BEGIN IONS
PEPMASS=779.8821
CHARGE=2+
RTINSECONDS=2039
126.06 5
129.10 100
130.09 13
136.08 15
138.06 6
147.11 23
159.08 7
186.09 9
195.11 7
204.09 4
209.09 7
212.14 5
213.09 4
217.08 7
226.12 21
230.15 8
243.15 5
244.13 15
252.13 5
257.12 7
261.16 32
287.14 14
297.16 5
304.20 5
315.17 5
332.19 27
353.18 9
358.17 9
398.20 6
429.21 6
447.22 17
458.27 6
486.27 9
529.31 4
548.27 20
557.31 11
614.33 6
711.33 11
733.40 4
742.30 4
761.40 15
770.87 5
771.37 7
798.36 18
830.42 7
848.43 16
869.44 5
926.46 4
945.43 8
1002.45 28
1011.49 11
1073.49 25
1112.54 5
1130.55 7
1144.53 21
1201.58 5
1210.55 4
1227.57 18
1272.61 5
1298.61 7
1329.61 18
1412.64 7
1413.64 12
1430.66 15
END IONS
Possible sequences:
#1 KTGQAAGFSYTDANK (firm)
Modifications: none | Elemental formula: C67H103N19O24 | Monoisotopic mass: 1557.7423 Da | Intensity explained: 85% | Backbone bonds with an ion: 13 of 14 | Stretches of unproven order: G3-Q4
Peak assignments: 147.11 = y(1), 261.16 = y(2), 332.19 = y(3), 447.22 = y(4), 548.27 = y(5), 711.33 = y(6), 798.36 = y(7), 945.43 = y(8), 1002.45 = y(9), 1073.49 = y(10), 1144.53 = y(11), 1329.61 = y(13), 1430.66 = y(14), 230.15 = b(2), 486.27 = b(5), 557.31 = b(6), 614.33 = b(7), 761.40 = b(8), 848.43 = b(9), 1011.49 = b(10), 1112.54 = b(11), 1227.57 = b(12), 1298.61 = b(13), 1412.64 = b(14), 129.10 = y(1)-H2O, 130.09 = y(1)-NH3, 243.15 = y(2)-H2O, 244.13 = y(2)-NH3, 315.17 = y(3)-NH3, 429.21 = y(4)-H2O, 1413.64 = y(14)-NH3, 212.14 = b(2)-H2O, 398.20 = b(4)-NH3, 830.42 = b(9)-H2O, 458.27 = a(5), 529.31 = a(6), 733.40 = a(8), 770.87 = precursor-H2O^2, 159.08 = int(TG), 186.09 = int(GQ), 217.08 = int(TD), 257.12 = int(GQA), 287.14 = int(TGQ), 358.17 = int(TGQA), 136.08 = imm(Y), 771.37 = precursor-H2O^2 isotope

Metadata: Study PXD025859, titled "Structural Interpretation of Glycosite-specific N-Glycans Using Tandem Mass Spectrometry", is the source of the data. Conditions of this sample: organism: Mus musculus; material: brain; treatment: hexosaminidase. Cleaved with trypsin. Instrument = Orbitrap Fusion Lumos; fragmentation = HCD.